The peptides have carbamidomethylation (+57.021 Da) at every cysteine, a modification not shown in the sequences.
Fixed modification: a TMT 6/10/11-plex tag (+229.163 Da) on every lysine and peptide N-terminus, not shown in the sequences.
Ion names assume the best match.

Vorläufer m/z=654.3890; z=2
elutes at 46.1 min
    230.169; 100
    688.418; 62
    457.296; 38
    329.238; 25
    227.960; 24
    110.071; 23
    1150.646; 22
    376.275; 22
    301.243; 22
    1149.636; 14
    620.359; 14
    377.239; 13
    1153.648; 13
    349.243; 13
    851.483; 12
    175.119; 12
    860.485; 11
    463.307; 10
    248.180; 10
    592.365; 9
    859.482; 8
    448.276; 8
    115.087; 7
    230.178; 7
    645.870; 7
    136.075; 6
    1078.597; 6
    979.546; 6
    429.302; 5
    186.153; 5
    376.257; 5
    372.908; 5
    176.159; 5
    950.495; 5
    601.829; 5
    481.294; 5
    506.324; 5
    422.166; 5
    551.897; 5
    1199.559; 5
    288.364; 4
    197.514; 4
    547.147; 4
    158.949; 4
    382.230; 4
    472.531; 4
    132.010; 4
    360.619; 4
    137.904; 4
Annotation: immonium Y 136.075; cleaved tag 230.169; a1 301.243; b1 329.238; y1 376.275; a2 429.302; b2 457.296; y2 463.307; a3 592.365; b3 620.359; parent-NH3++ 645.870; y4 688.418; y5 851.483; y6 979.546
Match: VQYPQSK (fairly high, 95%)
Modifications: only the fixed ones; Chemical formula: C54[13C]8H100N12[15N]2O16; Monoisotopic mass: 1306.7651 Da; Precursor mass error: -1.2 ppm; Bond coverage: 5 of 6; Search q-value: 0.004; Species: Drosophila melanogaster; Precursor neutral mass: 1306.763 Da; Order not fixed by the main ion series: P4-Q5

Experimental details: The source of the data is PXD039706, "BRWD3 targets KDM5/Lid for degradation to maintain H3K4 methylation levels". The specimen is from Drosophila melanogaster. Sample details: material: embryos; time: 18-24 h after egg laying; extract: anti-HA immunoprecipitation; mixed conditions: BRWD3-HA IP and Oregon-R control IP, 3 replicates each. Proteins were subjected to digestion with trypsin. Recorded with HCD fragmentation (instrument: Orbitrap Fusion).